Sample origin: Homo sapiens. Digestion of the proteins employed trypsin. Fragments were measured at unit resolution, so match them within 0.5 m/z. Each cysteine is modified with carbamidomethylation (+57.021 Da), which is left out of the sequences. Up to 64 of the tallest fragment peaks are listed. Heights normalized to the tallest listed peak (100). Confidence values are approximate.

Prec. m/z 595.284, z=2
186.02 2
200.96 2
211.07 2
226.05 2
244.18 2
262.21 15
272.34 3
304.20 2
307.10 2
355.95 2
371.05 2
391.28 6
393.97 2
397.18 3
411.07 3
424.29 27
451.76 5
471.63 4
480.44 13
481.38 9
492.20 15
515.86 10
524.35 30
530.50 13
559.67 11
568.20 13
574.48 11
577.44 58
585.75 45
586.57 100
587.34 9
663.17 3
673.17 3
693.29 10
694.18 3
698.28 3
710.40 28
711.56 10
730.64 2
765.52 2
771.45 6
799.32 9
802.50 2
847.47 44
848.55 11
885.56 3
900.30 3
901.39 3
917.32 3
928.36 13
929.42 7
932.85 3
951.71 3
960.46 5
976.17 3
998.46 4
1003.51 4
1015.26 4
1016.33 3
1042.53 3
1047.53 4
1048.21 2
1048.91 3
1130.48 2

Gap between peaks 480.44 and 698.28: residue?
The two peaks differ by 217.84; this matches tryptophan (W) with dioxidation, residue mass 218.07.

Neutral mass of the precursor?
A neutral mass of 1188.553 Da follows from (m/z − 1.00728) × 2.

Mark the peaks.
304.20 is y2 | 355.95 is y5²⁺ | 391.28 is y3 | 424.29 is y6²⁺ | 480.44 is b5 | 492.20 is y4 | 524.35 is y8²⁺ | 586.57 is p-H2O²⁺ | 693.29 is y5-NH3 | 694.18 is y5-NH3 iso1 | 698.28 is b6 | 710.40 is y5 | 711.56 is y5 iso1 | 771.45 is a7 | 799.32 is b7 | 847.47 is y6 | 848.55 is y6 iso1 | 960.46 is y7 | 1047.53 is y8

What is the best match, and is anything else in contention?
1. AASLHW[Dioxidation]TSER (0.90)

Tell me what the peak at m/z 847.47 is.
Peak m/z 847.47 -> y6: the last 6 residues (HWTSER), charge 1+.

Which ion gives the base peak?
What appears at m/z 586.57 is p-H2O²⁺, namely the whole peptide after loss of water.

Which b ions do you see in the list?
b5, b6 and b7.

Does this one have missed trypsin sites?
Count: 0.